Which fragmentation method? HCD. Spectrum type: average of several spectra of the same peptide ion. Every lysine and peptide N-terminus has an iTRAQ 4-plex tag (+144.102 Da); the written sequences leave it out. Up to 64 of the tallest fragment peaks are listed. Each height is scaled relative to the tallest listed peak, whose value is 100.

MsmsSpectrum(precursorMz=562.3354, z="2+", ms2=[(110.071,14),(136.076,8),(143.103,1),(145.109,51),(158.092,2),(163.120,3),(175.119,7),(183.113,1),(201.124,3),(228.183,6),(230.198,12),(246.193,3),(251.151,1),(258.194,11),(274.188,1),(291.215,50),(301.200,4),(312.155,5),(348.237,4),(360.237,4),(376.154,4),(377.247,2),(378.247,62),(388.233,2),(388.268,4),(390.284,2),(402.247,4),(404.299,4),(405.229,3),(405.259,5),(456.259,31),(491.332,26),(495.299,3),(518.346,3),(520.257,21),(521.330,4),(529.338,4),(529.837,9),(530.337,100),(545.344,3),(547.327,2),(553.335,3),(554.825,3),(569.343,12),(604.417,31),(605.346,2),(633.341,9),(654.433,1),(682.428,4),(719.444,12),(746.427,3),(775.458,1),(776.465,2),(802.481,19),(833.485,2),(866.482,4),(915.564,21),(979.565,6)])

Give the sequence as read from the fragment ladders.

The precursor m/z of 562.3354 at charge 2+ translates to a neutral mass of 1122.656 Da.

The y series goes from the C-terminus, and its starting value is water plus a proton (19.018):
y1 291.215: +272.197 = K(+144.10)
y2 378.247: +87.032 = S
y3 491.332: +113.085 = L/I
y4 604.417: +113.085 = L/I
y5 719.444: +115.027 = D
y6 866.482: +147.038 = M(+15.99)
Beyond the last y ion, up to the whole peptide (MH+): 257.18 = L/I with the terminal +144.10

The b ions, taken from the N-terminus, build up from a proton (1.007):
b1 258.194: +257.187 = L/I with the terminal +144.10
b2 405.229: +147.035 = M(+15.99)
b3 520.257: +115.028 = D
b4 633.341: +113.084 = L/I
b5 746.427: +113.086 = L/I
Step from the final b ion to the whole peptide (MH+ - H2O): 359.23 = a gap that could be K(+144.10) + S

With a calculated mass of 1122.656 Da, LM(ox)DLLSK is the matched peptide. These steps cannot tell L from I.

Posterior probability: 0.99
Peak labels:
parent-CH4SO^2 530.337
y2 378.247
cleaved tag 145.109
y1 291.215
y4 604.417
b3-CH4SO 456.259
y3 491.332
b3 520.257
y6-CH4SO 802.481
b4-CH4SO 569.343
y5 719.444
a1 230.198
b1 258.194
b4 633.341
b5-CH4SO 682.428
y6 866.482
int(M(ox)DL) 376.154
y2-H2O 360.237
parent-H2O^2 553.335
b5 746.427
b2 405.229
int(LS) 201.124
a4 605.346
int(LS-H2O) 183.113
y1-NH3 274.188